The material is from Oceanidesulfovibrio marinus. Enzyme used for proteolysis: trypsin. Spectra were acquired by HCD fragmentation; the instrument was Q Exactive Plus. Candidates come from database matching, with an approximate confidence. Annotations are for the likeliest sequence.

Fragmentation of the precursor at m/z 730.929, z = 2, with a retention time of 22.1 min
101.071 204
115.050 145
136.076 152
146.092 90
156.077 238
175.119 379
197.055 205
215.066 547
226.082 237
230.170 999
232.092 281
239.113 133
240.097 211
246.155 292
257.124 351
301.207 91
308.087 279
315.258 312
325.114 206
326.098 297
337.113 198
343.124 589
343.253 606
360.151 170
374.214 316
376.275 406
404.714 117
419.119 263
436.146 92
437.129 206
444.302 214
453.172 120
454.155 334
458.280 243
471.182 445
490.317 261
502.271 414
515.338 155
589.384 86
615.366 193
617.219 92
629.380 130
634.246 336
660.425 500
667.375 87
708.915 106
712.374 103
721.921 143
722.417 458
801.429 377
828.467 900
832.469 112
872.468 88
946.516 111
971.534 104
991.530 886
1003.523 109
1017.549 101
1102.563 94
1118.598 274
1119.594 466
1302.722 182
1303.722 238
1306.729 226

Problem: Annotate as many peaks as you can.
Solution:
y1 +K[TMT6plex] 376.275
y2 +N 490.317
y3 +V 589.384
y4 +A 660.425
y6 +GD 832.469
y7 +N 946.516
y8 +A 1017.549
y9 +T 1118.598
b1 +[TMT6plex]-I 343.253
b2 +T 444.302
b3 +A 515.338
b4 +N 629.380
b6 +GD 801.429
b7 +A 872.468
b8 +V 971.534
a1 315.258
precursor-H2O^2 721.921
precursor-NH3^2 722.417
tag ion 230.170

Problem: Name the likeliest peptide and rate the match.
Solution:
- [TMT6plex]-ITANGDAVNK[TMT6plex] (confidence 99%)

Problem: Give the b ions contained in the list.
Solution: b1, b2, b3, b4, b6, b7 and b8.

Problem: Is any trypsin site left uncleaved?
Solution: Missed cleavages: none.

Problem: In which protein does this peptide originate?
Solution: Methylthioribose-1-phosphate isomerase (mtnA, A0A6P1ZH20), residues 242 to 251.